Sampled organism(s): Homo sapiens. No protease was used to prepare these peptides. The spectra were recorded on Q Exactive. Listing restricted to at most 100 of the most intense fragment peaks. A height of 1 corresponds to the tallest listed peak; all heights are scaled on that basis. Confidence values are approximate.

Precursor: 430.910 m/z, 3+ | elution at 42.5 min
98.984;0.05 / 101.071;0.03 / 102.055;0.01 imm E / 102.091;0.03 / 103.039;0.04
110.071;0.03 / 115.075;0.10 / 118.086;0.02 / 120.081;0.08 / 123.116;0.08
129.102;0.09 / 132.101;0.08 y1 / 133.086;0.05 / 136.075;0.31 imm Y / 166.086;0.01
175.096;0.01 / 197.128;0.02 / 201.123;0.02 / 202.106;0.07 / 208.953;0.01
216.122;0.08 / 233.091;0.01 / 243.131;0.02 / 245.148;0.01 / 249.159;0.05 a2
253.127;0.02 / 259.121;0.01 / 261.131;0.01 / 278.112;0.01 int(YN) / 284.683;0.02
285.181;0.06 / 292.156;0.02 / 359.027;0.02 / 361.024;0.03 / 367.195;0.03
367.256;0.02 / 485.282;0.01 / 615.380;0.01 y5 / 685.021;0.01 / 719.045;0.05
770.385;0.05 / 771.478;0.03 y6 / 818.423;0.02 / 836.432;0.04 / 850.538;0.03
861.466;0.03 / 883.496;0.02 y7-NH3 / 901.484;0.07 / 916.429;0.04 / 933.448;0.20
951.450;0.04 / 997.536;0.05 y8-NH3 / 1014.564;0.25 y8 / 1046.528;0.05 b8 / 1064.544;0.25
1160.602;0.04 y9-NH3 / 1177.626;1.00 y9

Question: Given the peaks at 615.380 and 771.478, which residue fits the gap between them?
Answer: The gap equals 156.098 and corresponds to arginine (R), which has a residue mass of 156.101.

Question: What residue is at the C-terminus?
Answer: That is leucine or isoleucine (L/I).

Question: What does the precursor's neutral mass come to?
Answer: Neutral mass: 1289.708 Da; formula: (m/z − 1.00728) × 3.

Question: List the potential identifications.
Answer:
* IYNERVRDLL | confident